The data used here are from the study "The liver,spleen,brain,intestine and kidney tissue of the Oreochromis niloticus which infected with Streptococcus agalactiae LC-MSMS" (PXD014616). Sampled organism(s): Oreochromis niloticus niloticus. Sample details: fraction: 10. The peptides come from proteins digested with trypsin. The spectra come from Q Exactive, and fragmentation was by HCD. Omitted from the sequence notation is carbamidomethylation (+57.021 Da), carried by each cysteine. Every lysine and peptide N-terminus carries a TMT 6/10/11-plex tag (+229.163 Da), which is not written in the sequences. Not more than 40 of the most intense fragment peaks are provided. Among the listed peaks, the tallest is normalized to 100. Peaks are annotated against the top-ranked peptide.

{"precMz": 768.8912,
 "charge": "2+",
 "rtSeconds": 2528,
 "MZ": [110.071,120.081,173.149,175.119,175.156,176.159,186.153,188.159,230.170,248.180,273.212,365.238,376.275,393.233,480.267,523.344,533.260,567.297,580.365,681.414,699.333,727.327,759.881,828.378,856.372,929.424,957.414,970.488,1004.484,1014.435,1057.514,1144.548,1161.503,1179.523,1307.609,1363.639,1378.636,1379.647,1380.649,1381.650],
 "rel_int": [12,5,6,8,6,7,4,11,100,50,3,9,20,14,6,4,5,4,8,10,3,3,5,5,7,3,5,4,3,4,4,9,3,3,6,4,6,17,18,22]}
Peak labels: 120.081 is imm(F), 230.170 is whole tag, 365.238 is a1, 376.275 is y1, 393.233 is b1, 480.267 is b2, 523.344 is y2, 567.297 is b3, 580.365 is y3, 681.414 is y4, 699.333 is a4, 727.327 is b4, 759.881 is p-H2O++, 828.378 is a5, 856.372 is b5, 929.424 is a6, 957.414 is b6, 970.488 is y6, 1014.435 is b7, 1057.514 is y7, 1144.548 is y8, 1161.503 is b8
Top candidate: YSSCETGFK (prob. 99%)
Modifications: only the fixed ones; Elemental formula: C62[13C]8H107N13[15N]2O21S; Calculated mass: 1535.7696 Da; Bond coverage: 8 of 8; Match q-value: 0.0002; Protein match: Cytosolic purine 5'-nucleotidase (nt5c2a, A0A669CKN4); Location: 203-211